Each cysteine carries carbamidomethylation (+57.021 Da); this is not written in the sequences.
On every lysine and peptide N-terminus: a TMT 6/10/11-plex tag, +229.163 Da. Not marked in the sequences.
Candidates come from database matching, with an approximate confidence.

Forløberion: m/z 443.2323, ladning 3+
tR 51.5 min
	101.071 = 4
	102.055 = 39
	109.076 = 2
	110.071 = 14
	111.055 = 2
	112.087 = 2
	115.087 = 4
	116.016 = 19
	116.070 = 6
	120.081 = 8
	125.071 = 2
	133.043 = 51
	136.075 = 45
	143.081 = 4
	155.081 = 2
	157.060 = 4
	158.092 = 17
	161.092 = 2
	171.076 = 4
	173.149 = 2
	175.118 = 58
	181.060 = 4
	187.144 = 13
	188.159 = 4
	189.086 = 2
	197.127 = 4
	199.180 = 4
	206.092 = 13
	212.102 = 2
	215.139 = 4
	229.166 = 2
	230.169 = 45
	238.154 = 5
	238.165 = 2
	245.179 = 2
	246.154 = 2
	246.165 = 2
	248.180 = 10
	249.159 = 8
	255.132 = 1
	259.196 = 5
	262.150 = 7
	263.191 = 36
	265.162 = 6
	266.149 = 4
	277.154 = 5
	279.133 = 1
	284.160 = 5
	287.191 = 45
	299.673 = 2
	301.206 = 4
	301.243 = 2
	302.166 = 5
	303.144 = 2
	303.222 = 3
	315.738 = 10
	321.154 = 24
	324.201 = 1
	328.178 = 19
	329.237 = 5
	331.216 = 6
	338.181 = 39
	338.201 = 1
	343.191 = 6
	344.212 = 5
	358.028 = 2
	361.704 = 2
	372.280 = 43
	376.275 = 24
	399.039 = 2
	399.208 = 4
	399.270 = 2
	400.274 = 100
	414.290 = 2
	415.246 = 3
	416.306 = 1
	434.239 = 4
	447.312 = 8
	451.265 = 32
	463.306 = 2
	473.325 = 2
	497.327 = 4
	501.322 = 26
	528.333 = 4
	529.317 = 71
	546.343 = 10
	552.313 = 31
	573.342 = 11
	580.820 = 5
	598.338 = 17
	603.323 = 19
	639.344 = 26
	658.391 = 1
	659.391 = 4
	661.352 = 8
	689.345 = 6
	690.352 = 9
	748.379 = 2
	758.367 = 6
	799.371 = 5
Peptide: GLECSTLYR
Probability correct: 99%
Mods: only the fixed ones | Precursor error: -4.1 ppm | Explained intensity: 66% | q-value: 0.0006 | Protein match: Phosphatidylinositol 3-kinase regulatory subunit alpha (Pik3r1, P26450) | Precursor neutral mass: 1326.675 Da
Explained peaks: b2 = 400.274; b3 = 529.317; y1 = 175.118; Imm-C(cam) = 133.043; b1 = 287.191; Imm-Y = 136.075; intact tag = 230.169; a2 = 372.280; Imm-E = 102.055; y2 = 338.181; y3 = 451.265; y4 = 552.313; a3 = 501.322; y5 = 639.344; y2-17 = 321.154; y1-17 = 158.092; internal TL-28 = 187.144; a4 = 661.352; internal LY-28 = 249.159; b4 = 689.345; b5-18 = 758.367; internal LY = 277.154; a1 = 259.196; y6 = 799.371; internal ST-18 = 171.076; y3-17 = 434.239; internal TL-18 = 197.127; internal TL = 215.139; internal ST-28 = 161.092; Imm-R-17 = 112.087; internal ST = 189.086

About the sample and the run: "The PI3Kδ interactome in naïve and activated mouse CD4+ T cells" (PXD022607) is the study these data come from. The sample was prepared from Mus musculus. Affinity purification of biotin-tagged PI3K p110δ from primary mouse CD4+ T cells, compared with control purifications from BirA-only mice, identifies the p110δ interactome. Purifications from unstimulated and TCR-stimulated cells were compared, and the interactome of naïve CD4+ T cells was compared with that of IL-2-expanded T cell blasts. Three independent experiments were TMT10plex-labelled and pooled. Recorded for this sample: material: CD4+ T cell blasts; extract: streptavidin affinity purification; mixed: p110δ-AviTag vs control pull-down, unstimulated vs TCR-stimulated. Digestion of the proteins employed trypsin. How were the spectra acquired? On Q Exactive Plus, using HCD.